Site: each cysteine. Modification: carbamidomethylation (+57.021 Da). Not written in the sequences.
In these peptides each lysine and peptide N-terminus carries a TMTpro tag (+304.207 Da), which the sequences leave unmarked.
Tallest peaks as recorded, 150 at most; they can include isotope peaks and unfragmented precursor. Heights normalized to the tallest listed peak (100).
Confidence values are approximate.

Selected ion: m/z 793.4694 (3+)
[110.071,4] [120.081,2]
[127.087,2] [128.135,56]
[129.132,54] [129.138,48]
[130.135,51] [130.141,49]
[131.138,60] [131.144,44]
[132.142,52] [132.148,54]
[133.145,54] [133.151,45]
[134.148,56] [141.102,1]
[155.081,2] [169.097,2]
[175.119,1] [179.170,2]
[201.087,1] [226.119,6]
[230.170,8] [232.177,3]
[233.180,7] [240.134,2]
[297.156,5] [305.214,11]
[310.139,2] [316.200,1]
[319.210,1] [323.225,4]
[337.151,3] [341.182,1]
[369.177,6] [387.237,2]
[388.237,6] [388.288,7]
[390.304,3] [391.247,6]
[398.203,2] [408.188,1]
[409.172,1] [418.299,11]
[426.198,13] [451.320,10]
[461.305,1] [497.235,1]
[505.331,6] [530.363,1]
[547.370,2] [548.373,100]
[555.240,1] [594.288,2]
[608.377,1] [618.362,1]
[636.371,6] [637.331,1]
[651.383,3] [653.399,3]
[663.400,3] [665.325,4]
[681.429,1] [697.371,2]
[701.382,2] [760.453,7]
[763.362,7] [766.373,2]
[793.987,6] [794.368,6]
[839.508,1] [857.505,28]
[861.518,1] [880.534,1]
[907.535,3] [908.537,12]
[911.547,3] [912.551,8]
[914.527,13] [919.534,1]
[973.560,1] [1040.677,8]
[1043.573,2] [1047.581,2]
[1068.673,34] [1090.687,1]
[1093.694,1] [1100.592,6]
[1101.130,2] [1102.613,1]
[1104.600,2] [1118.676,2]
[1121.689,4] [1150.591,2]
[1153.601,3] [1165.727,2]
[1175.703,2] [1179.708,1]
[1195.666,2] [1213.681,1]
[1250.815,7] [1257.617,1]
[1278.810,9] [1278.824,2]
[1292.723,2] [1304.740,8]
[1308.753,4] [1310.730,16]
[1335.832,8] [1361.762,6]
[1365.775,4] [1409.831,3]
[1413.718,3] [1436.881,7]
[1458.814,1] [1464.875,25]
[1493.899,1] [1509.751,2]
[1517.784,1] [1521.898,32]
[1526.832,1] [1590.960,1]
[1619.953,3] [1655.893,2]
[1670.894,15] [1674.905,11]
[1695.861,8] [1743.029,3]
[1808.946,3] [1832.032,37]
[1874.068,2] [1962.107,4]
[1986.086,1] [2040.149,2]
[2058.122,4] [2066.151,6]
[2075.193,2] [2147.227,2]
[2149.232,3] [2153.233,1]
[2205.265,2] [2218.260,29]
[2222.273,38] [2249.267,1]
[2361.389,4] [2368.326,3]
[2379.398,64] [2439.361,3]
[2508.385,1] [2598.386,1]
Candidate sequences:
- LSMKPLGEGPPDPK (confidence 0.99)
Mods: only the fixed ones | Molecular formula: C89[13C]21H183N19[15N]6O29S | Theoretical neutral mass: 2377.3861 Da | Backbone bonds with an ion: 13 of 13 | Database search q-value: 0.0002 | Protein's organism: Rattus norvegicus
Annotated peaks: 548.373 y2 | 131.138 tag reporter | 128.135 tag reporter | 134.148 tag reporter | 129.132 tag reporter | 133.145 tag reporter | 132.148 tag reporter | 132.142 tag reporter | 130.135 tag reporter | 130.141 tag reporter | 129.138 tag reporter | 133.151 tag reporter | 131.144 tag reporter | 1068.673 b4 | 1521.898 b9 | 857.505 y5 | 1464.875 b8 | 1310.730 y10 | 914.527 y6 | 305.214 whole tag | 418.299 b1 | 451.320 y1 | 1278.810 b6 | 1335.832 b7 | 1040.677 a4 | 760.453 y4 | 1250.815 a6 | 1436.881 a8 | 636.371 b3 | 1100.592 y8 | 505.331 b2 | 663.400 y3 | 390.304 a1 | 651.383 int(SMK) | 1743.029 y11 | 1874.068 y12 | 1195.666 y9-18 | 310.139 int(PPD) | 1292.723 y10-18 | 1165.727 b5 | 1043.573 y7 | 127.087 int(GP-28) | 155.081 int(GP) | 608.377 a3 | 1213.681 y9 | 618.362 b3-18 | 1493.899 a9 | 530.363 y2-18

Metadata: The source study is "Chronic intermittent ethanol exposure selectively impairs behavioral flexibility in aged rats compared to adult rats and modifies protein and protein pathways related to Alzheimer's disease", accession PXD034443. Sample organism: Rattus norvegicus. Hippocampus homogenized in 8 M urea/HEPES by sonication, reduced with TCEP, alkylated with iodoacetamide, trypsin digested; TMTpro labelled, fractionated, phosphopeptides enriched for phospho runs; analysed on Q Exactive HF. The digest was prepared with trypsin. Spectra from Q Exactive HF.